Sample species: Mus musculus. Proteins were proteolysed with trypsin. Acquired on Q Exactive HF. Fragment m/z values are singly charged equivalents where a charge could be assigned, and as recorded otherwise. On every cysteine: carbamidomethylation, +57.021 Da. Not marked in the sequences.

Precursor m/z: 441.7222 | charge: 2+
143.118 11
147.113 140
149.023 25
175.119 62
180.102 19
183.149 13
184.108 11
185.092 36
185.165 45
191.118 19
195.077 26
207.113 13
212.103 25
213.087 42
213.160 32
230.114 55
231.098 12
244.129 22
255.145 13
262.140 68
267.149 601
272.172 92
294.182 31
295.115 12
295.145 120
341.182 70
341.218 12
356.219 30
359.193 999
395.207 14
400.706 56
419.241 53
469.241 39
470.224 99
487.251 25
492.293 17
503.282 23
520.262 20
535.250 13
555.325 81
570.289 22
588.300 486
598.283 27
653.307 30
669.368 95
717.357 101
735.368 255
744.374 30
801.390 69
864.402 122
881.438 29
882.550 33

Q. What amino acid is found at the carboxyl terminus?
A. The residue is lysine (K).

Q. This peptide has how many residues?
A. Its length is 7 residues.

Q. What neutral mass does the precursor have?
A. 881.430 Da. Working: subtract the proton mass 1.00728 from the m/z, then multiply by 2.

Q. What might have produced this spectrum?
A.
* FFTQPDK: 99%

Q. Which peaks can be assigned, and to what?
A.
147.11,y(1)+
185.09,int. PD-CO
212.10,int. TQ-H2O
213.09,int. PD
230.11,int. TQ
244.13,y(4)++
262.14,y(2)+
267.15,a(2)+
295.15,b(2)+
341.18,y(3)-H2O+
359.19,y(3)+
469.24,y(4)-H2O+
470.22,y(4)-NH3+
487.25,y(4)+
570.29,y(5)-H2O+
588.30,y(5)+
717.36,y(6)-H2O+
735.37,y(6)+

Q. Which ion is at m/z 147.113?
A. Peak at m/z 147.113, assigned y(1)+: the last residue (K), charge 1+.

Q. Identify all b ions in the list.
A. b2.